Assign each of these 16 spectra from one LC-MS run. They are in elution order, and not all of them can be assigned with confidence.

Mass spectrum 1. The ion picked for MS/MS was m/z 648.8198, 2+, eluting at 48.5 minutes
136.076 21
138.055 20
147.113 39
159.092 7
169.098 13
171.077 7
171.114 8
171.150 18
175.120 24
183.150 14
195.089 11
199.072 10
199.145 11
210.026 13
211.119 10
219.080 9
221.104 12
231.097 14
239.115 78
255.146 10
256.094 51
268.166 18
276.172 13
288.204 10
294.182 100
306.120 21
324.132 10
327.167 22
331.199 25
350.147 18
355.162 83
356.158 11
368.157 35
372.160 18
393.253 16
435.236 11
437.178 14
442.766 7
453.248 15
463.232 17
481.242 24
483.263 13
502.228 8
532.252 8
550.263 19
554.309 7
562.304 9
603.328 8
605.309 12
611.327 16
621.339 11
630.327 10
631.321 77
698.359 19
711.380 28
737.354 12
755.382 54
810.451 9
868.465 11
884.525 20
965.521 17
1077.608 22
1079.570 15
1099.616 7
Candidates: none found
Precursor neutral mass: 1295.625 Da

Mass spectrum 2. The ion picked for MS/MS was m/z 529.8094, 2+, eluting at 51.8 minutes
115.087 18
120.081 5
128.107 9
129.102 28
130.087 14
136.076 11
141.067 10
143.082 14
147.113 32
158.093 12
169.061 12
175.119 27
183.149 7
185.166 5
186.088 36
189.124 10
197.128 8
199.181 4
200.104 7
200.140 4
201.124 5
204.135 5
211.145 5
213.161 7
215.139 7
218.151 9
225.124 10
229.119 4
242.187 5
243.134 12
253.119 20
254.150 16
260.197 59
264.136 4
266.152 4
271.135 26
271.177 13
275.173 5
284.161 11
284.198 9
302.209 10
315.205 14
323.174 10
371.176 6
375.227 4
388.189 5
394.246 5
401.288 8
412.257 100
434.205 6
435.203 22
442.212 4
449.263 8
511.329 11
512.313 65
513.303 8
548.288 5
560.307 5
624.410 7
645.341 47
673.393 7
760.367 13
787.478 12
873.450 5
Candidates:
1. AAQYIVPPAK with an M+1 precursor: firm
Precursor neutral mass: 1057.604 Da (M+1 peak)
Matched peaks:
y1	147.113
y2	218.151
y3	315.205
y4	412.257
y5	511.329
y6	624.410
y7	787.478
y7 2+	394.246
b2	143.082
b4	434.205
y1-H2O	129.102
y1-NH3	130.087
y2-H2O	200.140
y2-NH3	201.124
a2	115.087
PPA internal	266.152
Imm-Y	136.076

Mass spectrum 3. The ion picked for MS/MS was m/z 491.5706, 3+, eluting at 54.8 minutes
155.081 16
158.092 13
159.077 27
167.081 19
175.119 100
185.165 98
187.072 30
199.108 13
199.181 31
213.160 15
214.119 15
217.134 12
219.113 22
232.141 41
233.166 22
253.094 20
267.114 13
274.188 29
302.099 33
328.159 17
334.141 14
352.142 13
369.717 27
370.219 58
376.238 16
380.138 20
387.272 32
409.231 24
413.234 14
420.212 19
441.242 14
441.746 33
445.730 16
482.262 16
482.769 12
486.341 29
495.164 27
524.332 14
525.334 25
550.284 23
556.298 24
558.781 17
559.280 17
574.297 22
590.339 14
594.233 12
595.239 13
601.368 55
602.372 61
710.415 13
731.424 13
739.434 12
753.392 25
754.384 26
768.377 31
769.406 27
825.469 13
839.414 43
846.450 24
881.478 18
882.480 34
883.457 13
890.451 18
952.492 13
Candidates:
1. ADDAFIAGHNIDGR with an M+1 precursor: firm
Precursor neutral mass: 1471.690 Da (M+1 peak)
Matched peaks:
y1	175.119
y2	232.141
y5	574.297
y7	768.377
y8	839.414
y8 2+	420.212
y9	952.492
y10 2+	550.284
b2	187.072
b3	302.099
y1-NH3	158.092
a2	159.077
DAF internal	334.141

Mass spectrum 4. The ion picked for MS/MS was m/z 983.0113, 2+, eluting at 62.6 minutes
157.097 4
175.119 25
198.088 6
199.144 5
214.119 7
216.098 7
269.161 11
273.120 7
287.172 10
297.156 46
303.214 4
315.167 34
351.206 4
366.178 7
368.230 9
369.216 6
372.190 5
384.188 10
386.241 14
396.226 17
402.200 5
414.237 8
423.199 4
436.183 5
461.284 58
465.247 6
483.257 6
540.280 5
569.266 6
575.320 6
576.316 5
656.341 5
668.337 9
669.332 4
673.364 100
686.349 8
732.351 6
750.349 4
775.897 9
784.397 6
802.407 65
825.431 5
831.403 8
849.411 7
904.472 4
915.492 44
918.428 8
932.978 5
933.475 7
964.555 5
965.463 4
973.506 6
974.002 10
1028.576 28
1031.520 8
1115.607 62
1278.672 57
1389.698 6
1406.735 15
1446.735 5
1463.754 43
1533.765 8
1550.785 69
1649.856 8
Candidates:
1. VGGTVSGQYSLIEPDGTKR with an M+1 precursor: firm
Precursor neutral mass: 1964.008 Da (M+1 peak)
Matched peaks:
y1	175.119
y2	303.214
y4	461.284
y5	576.316
y6	673.364
y7	802.407
y8	915.492
y9	1028.576
y10	1115.607
y11	1278.672
y12	1406.735
y13	1463.754
y14	1550.785
y14 2+	775.897
y15	1649.856
y15 2+	825.431
y17 2+	904.472
y18 2+	932.978
b2	157.097
b3	214.119
b4	315.167
b5	414.237
b8	686.349
b9	849.411
y6-NH3	656.341
y7-H2O	784.397
y12-NH3	1389.698
y13-NH3	1446.735
y14-NH3	1533.765
b4-H2O	297.156
b5-H2O	396.226
b6-H2O	483.257
b7-H2O	540.280
b8-H2O	668.337
b9-H2O	831.403
b10-H2O	918.428
b11-H2O	1031.520
a4	287.172
a5	386.241
prec-H2O 2+	973.506
prec-NH3 2+	974.002
GGT-H2O internal	198.088
GGT internal	216.098
SGQ internal	273.120
VSGQ internal	372.190
DGTK internal	402.200
SGQY internal	436.183
y18 2+ M+1	933.475

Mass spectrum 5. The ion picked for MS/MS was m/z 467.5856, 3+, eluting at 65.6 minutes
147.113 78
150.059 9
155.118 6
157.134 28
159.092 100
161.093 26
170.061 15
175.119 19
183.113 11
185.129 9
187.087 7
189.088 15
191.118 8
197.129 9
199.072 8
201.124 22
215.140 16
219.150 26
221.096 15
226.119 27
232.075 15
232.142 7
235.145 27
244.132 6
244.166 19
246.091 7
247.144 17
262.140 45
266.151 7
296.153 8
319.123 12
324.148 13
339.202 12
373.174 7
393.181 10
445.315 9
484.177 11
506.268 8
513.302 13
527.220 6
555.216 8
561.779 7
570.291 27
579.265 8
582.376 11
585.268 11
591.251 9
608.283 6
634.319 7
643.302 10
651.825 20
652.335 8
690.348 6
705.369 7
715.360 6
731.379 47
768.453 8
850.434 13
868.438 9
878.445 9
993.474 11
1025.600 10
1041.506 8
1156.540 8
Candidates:
1. STWGSLWHGIKK with an M+1 precursor: good
Precursor neutral mass: 1399.735 Da (M+1 peak)
Matched peaks:
y1	147.113
y4	445.315
y5	582.376
y6	768.453
y9	1025.600
y9 2+	513.302
b2	189.088
a2	161.093
Imm-W	159.092

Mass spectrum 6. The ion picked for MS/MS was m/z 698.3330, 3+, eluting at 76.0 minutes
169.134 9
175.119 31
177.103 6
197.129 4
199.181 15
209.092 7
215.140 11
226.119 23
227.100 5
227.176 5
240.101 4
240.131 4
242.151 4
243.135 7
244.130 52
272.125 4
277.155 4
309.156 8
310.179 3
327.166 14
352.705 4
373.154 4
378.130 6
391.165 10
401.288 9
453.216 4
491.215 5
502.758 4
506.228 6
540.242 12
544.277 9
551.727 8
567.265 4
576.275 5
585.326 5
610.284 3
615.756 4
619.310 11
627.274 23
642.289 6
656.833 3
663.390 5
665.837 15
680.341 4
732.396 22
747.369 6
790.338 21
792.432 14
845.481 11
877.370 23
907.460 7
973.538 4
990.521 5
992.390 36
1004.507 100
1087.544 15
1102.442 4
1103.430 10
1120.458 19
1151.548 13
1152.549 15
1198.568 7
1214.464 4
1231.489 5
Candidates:
1. LLKDDFLQQN(+0.98)SYSSYDR: firm
Precursor neutral mass: 2091.977 Da
Matched peaks:
y1	175.119
y4	540.242
y5	627.274
y6	790.338
y7	877.370
y8	992.390
y9	1120.458
b2	227.176
b5	585.326
b6	732.396
b7	845.481
b8	973.538
y9-H2O	1102.442
y9-NH3	1103.430
y9-H2O 2+	551.727
y10-NH3	1231.489
y10-H2O 2+	615.756
b3-H2O 2+	169.134
a2	199.181
DDF internal	378.130
DDFL internal	491.215
KDDF internal	506.228

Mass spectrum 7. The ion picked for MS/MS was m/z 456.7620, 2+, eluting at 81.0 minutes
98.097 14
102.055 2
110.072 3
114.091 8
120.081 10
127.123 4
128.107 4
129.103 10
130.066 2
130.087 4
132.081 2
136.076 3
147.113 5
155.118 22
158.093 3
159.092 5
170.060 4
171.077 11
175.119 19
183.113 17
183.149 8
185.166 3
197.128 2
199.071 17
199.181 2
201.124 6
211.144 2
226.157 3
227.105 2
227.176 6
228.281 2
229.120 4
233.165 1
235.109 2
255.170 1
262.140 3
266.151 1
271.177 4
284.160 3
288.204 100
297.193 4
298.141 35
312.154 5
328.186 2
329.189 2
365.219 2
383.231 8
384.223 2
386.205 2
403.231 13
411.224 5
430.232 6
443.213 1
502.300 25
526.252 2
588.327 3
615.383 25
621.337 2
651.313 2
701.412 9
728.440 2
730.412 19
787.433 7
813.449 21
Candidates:
1. (+26.02)-VGDIVDIR: good
Precursor neutral mass: 911.509 Da
Matched peaks:
y1	175.119
y2	288.204
y3	403.231
y4	502.300
y5	615.383
y6	730.412
y7	787.433
b2	183.113
b3	298.141
b4	411.224
y1-NH3	158.093
y2-NH3	271.177
y3-NH3	386.205
a1	98.097
a2	155.118
a4	383.231
DI-CO internal	201.124
DI internal	229.120
DIV internal	328.186
DIVD internal	443.213

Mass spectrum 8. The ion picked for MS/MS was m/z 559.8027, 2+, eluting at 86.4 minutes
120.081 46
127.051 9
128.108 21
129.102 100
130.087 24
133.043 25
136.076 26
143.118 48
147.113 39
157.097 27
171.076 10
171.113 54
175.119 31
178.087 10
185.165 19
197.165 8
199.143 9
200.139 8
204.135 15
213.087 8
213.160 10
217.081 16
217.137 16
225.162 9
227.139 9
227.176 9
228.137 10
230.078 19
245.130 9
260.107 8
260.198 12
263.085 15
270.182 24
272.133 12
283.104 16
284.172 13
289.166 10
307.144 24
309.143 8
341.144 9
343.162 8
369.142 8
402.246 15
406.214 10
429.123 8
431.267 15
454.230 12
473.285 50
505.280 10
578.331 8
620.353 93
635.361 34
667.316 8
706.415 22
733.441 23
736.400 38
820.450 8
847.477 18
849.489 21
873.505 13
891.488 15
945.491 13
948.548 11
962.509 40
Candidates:
1. GVN(+0.98)NLFALNR: firm
Precursor neutral mass: 1117.591 Da
Matched peaks:
y1	175.119
y2	289.166
y3	402.246
y4	473.285
y5	620.353
y6	733.441
y7	847.477
y8	962.509
b2	157.097
y2-NH3	272.133
y8-NH3	945.491
b4-NH3	369.142
a2	129.102
N(+0.98)NL internal	343.162
Imm-F	120.081

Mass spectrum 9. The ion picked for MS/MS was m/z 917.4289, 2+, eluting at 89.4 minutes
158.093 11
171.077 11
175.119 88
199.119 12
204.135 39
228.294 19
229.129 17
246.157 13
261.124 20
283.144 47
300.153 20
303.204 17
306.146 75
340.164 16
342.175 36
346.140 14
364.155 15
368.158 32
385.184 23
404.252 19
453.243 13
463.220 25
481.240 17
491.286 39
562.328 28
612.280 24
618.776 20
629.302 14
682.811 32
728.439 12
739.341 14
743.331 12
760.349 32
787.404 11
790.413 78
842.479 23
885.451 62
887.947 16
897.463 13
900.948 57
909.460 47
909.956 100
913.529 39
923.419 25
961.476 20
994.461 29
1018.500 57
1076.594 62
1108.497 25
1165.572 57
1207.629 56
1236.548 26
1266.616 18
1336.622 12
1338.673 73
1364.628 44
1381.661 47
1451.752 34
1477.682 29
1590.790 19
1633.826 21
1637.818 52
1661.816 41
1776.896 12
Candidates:
1. AAYFN(+0.98)TFGGNPMASTVGK: good
Precursor neutral mass: 1832.843 Da
Matched peaks:
y2	204.135
y3	303.204
y4	404.252
y5	491.286
y6	562.328
y8	790.413
y10	961.476
y10 2+	481.240
y11	1018.500
y12	1165.572
y13	1266.616
y14	1381.661
b3	306.146
y14-NH3	1364.628
y14-NH3 2+	682.811

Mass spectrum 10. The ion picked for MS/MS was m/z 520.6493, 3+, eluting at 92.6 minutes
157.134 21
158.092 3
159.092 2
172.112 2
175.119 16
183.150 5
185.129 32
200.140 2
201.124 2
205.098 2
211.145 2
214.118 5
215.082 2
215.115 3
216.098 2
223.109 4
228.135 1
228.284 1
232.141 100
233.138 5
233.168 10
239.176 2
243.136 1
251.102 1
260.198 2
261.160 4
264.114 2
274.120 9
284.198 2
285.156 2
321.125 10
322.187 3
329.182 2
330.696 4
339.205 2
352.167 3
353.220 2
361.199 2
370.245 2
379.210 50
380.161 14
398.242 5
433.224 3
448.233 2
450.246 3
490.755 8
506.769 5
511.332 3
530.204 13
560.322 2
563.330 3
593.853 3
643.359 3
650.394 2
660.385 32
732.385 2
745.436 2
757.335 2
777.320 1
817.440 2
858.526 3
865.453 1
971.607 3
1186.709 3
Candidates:
1. IFLSQLLK(+57.02)YHIK: tentative
Precursor neutral mass: 1558.926 Da
Matched peaks:
y2	260.198
y4	560.322
y5	745.436
y6	858.526
y7	971.607
y9	1186.709
y9 2+	593.853
y10 2+	650.394
b2	261.160
a2	233.168

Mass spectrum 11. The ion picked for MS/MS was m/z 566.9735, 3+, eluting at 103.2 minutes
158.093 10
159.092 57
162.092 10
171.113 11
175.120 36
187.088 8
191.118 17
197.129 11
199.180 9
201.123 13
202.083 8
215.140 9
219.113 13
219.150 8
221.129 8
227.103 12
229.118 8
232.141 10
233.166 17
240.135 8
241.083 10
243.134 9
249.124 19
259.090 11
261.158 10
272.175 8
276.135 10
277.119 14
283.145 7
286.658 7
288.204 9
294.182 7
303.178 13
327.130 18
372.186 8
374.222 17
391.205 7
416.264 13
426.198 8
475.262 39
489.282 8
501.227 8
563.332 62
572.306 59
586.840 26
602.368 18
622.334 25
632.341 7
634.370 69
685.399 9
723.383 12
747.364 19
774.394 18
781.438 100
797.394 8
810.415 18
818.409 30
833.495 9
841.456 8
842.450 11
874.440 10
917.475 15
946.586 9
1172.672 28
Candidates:
1. FKDLGADAVFAFQLR with an M+1 precursor: firm
Precursor neutral mass: 1697.899 Da (M+1 peak)
Matched peaks:
y1	175.120
y2	288.204
y3	416.264
y4	563.332
y5	634.370
y6	781.438
b6	632.341
b7	747.364
b8	818.409
b9	917.475
y1-NH3	158.093

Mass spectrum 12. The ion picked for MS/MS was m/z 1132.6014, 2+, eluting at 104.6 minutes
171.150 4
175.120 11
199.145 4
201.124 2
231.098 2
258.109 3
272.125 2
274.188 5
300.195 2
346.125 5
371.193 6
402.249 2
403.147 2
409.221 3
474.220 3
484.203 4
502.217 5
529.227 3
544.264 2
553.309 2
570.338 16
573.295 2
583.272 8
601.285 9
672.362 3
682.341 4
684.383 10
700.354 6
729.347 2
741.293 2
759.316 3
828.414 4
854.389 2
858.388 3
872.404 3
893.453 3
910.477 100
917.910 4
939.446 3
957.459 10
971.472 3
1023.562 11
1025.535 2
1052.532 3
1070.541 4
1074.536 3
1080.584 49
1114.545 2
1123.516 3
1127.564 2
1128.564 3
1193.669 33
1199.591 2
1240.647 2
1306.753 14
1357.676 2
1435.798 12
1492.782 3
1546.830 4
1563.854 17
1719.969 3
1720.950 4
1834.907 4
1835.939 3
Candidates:
1. VVTEN(+0.98)GVQEILGLPENPAQVR with an M+1 precursor: good
Precursor neutral mass: 2263.188 Da (M+1 peak)
Matched peaks:
y1	175.120
y2	274.188
y3	402.249
y5	570.338
y6	684.383
y8	910.477
y9	1023.562
y10	1080.584
y11	1193.669
y12	1306.753
y13	1435.798
y14	1563.854
b2	199.145
b3	300.195
b5	544.264
b6	601.285
b7	700.354
b8	828.414
b9	957.459
b10	1070.541
b12	1240.647
y5-NH3	553.309
y8-NH3	893.453
y14-NH3	1546.830
b6-H2O	583.272
b7-H2O	682.341
b9-H2O	939.446
b10-H2O	1052.532
a2	171.150
a6	573.295
a7	672.362
VT internal	201.124
TE internal	231.098
QE internal	258.109
N(+0.98)GV internal	272.125
TEN(+0.98) internal	346.125
QEI internal	371.193
TEN(+0.98)G internal	403.147

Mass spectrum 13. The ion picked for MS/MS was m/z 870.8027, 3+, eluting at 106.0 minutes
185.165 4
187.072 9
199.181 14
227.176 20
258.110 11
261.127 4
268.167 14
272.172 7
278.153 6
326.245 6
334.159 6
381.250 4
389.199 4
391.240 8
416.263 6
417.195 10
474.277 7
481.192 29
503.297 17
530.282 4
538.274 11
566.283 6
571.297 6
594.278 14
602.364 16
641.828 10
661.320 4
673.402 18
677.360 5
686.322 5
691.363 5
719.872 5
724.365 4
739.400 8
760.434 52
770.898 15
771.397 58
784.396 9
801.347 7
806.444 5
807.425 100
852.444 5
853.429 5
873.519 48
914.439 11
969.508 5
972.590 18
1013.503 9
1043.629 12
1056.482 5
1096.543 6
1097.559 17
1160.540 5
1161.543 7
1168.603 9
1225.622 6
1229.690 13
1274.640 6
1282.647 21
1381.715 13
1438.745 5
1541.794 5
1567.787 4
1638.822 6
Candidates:
1. ILVVEDHYQAGGVGEAVLSAVSLQR: fair
Precursor neutral mass: 2609.386 Da
Matched peaks:
y3	416.263
y4	503.297
y5	602.364
y6	673.402
y7	760.434
y8	873.519
y9	972.590
y10	1043.629
y12	1229.690
b2	227.176
b3	326.245
b7	806.444
b8	969.508
b9	1097.559
b10	1168.603
b11	1225.622
b12	1282.647
b12 2+	641.828
b13	1381.715
b13 2+	691.363
b14	1438.745
b14 2+	719.872
b15	1567.787
b15 2+	784.396
b16	1638.822
a2	199.181
GE internal	187.072
GEA internal	258.110

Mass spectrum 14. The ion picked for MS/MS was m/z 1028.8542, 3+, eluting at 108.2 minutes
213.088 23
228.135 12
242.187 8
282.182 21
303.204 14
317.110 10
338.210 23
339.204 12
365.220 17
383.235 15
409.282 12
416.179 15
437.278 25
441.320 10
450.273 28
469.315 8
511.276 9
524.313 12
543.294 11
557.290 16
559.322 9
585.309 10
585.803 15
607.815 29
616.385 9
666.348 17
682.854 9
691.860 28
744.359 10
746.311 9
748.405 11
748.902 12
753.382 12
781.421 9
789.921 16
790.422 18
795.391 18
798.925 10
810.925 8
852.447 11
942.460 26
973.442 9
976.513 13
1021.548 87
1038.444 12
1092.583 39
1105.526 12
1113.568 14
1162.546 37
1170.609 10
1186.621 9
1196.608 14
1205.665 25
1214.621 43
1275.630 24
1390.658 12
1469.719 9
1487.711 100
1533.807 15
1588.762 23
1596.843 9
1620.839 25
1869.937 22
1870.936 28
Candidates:
1. KINLFGESSHTPALTPDLGYFETDFGVK with an M+1 precursor: firm
Precursor neutral mass: 3083.541 Da (M+1 peak)
Matched peaks:
y3	303.204
y4	450.273
y6	666.348
y7	795.391
y8	942.460
y9	1105.526
y10	1162.546
y11	1275.630
y12	1390.658
y13	1487.711
y13 2+	744.359
y14	1588.762
y17	1869.937
b2	242.187
b4	469.315
b5	616.385
b9	976.513
b10	1113.568
b10 2+	557.290
b11	1214.621
b11 2+	607.815
b13 2+	691.860
b14 2+	748.405
b15	1596.843
b15 2+	798.925
b3-NH3	339.204
b11-H2O	1196.608
b13-H2O 2+	682.854
b15-H2O 2+	789.921
a4	441.320
a11	1186.621
PD internal	213.088
IN internal	228.135
PAL internal	282.182
b14 2+ M+1	748.902
b15-H2O 2+ M+1	790.422
y17 M+1	1870.936

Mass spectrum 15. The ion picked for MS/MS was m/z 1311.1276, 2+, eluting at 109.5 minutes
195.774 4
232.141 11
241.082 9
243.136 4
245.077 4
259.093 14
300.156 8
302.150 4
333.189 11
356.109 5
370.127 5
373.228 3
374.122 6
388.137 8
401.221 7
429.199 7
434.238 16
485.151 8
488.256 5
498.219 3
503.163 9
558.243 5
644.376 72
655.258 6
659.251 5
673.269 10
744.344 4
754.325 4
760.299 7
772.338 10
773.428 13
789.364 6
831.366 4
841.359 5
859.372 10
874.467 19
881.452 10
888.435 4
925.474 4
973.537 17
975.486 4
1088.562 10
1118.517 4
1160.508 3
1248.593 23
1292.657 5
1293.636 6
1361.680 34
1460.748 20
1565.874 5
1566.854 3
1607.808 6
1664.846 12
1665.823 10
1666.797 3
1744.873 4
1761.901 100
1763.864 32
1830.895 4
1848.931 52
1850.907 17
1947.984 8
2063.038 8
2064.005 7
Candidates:
1. GIEEEDVSPGFVLC(+57.02)DVTEPITTGR with an M+1 precursor: firm
Precursor neutral mass: 2620.241 Da (M+1 peak)
Matched peaks:
y2	232.141
y3	333.189
y4	434.238
y6	644.376
y8	874.467
y9	973.537
y10	1088.562
y11	1248.593
y12	1361.680
y13	1460.748
y14	1607.808
y15	1664.846
y16	1761.901
y16 2+	881.452
y17	1848.931
y18	1947.984
y19	2063.038
b3	300.156
b4	429.199
b5	558.243
b6	673.269
b7	772.338
b8	859.372
b11	1160.508
y16-NH3	1744.873
b6-H2O	655.258
b7-H2O	754.325
b8-H2O	841.359
a7	744.344
EE-H2O internal	241.082
IE internal	243.136
ED internal	245.077
EE internal	259.093
PGF internal	302.150
EED-H2O internal	356.109
EEE-H2O internal	370.127
EED internal	374.122
EEE internal	388.137
PGFV internal	401.221
EEED internal	503.163

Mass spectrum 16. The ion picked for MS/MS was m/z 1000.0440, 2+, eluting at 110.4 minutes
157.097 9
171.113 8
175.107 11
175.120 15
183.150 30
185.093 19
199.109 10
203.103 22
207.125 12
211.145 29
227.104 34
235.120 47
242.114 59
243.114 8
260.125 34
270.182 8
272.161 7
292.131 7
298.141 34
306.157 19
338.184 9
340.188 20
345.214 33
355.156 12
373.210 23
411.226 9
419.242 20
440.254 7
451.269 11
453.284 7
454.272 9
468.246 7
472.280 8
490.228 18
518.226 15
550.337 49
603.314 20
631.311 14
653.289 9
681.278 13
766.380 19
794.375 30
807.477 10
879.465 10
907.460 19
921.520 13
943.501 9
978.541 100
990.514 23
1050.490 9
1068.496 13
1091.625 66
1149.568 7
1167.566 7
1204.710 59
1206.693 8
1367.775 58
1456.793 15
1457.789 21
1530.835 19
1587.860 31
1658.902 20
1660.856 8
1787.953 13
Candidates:
1. LPEAGYYLIGNSGLVLYR with an M+1 precursor: firm
Precursor neutral mass: 1998.073 Da (M+1 peak)
Matched peaks:
y1	175.120
y2	338.184
y3	451.269
y4	550.337
y7	807.477
y8	921.520
y9	978.541
y10	1091.625
y11	1204.710
y12	1367.775
y13	1530.835
y14	1587.860
y15	1658.902
y16	1787.953
b2	211.145
b3	340.188
b4	411.226
b5	468.246
b6	631.311
b7	794.375
b8	907.460
a2	183.150
a5	440.254
a6	603.314
a7	766.380
a8	879.465
IG internal	171.113
PE-CO internal	199.109
PE internal	227.104
GLV internal	270.182
AGY internal	292.131
PEA internal	298.141
PEAGY internal	518.226

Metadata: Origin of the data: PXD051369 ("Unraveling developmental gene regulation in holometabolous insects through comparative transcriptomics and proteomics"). This one is from Bombyx mori. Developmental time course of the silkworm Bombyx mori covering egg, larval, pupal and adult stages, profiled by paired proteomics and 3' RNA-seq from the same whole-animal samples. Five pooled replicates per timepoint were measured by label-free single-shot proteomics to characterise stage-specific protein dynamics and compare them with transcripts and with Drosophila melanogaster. Enzyme: trypsin. Fragmentation was carried out by HCD, with Orbitrap Exploris 480 as the instrument.